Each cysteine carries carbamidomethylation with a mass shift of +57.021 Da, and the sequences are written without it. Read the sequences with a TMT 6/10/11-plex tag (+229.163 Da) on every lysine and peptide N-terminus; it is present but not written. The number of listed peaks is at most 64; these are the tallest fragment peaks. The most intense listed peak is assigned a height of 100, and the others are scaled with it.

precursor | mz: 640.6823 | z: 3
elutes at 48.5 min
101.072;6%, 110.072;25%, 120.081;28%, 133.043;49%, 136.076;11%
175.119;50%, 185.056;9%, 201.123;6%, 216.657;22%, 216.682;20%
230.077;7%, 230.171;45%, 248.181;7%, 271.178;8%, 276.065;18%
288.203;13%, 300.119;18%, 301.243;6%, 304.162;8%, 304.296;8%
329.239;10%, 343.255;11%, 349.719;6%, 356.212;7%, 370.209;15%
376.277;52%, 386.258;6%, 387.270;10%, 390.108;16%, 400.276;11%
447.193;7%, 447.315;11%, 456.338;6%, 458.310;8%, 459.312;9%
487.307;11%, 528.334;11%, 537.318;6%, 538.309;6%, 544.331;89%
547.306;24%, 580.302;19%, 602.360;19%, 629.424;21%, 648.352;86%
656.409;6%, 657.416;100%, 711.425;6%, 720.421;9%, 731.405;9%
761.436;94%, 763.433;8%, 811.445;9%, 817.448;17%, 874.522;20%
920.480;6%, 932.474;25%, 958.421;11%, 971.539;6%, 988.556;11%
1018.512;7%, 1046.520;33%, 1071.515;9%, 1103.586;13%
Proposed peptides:
- VASGICDNLLTCVIR (prob. 99%)
Explained intensity: 65%
Bonds covered: 14 of 14
Protein's organism: Rattus norvegicus
Measured neutral mass: 1919.025 Da
Fragment annotation: 175.119 [y1], 288.203 [y2], 387.270 [y3], 547.306 [y4], 648.352 [y5], 761.436 [y6], 874.522 [y7], 988.556 [y8], 1103.586 [y9], 329.239 [b1], 400.276 [b2], 487.307 [b3], 544.331 [b4], 657.416 [b5], 817.448 [b6], 932.474 [b7], 1046.520 [b8], 271.178 [y2-NH3], 971.539 [y8-NH3], 301.243 [a1], 459.312 [a3], 629.424 [a5], 230.077 [internal DN], 276.065 [internal CD], 390.108 [internal CDN], 133.043 [imm(C(cam))], 230.171 [tag ion]

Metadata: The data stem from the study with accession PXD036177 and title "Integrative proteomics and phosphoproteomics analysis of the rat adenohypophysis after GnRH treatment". Taxonomy: Rattus norvegicus. Recorded for this sample: material: adenohypophysis; multiplexed conditions: negative control and GnRH (gonadorelin) treated. Proteins were proteolysed with trypsin. The peptide ions were fragmented by HCD; the mass spectrometer was Q Exactive HF.